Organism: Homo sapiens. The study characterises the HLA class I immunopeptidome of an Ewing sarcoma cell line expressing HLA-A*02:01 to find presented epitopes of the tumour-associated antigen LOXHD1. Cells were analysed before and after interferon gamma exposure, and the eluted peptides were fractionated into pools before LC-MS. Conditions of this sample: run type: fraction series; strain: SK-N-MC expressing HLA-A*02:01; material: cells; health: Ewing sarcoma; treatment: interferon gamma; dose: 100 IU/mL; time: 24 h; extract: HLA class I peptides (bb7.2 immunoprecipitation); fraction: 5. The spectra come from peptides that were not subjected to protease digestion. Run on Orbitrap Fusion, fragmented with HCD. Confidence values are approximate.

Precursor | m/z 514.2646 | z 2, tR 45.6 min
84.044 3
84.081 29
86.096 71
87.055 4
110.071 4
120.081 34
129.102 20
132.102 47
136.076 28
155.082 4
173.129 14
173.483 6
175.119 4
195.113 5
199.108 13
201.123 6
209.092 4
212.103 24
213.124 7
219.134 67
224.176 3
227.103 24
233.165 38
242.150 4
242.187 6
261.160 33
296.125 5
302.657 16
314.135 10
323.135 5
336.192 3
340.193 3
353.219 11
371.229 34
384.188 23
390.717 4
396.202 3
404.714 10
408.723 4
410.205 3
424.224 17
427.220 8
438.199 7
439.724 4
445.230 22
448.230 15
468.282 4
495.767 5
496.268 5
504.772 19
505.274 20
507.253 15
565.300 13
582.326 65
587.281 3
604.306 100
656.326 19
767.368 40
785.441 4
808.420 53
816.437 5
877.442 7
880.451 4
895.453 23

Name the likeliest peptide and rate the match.
FLYPGSSTR
Match confidence: firm
Next best: -

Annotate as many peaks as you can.
y1 at 175.119, y5 at 507.253, y6 at 604.306, y6^2 at 302.657, y7 at 767.368, y7^2 at 384.188, y8 at 880.451, b2 at 261.160, b3 at 424.224, y6-NH3 at 587.281, a2 at 233.165, Imm-L/I at 86.096, Imm-F at 120.081, Imm-Y at 136.076
Another precursor seems to contribute: KLEPNPESL/2 at m/z 513.78, with y1 at 132.102, y2 at 219.134, b2 at 242.187, b3 at 371.229, y4 at 445.230, b4 at 468.282, b5 at 582.326, y6 at 656.326, b7 at 808.420, b8 at 895.453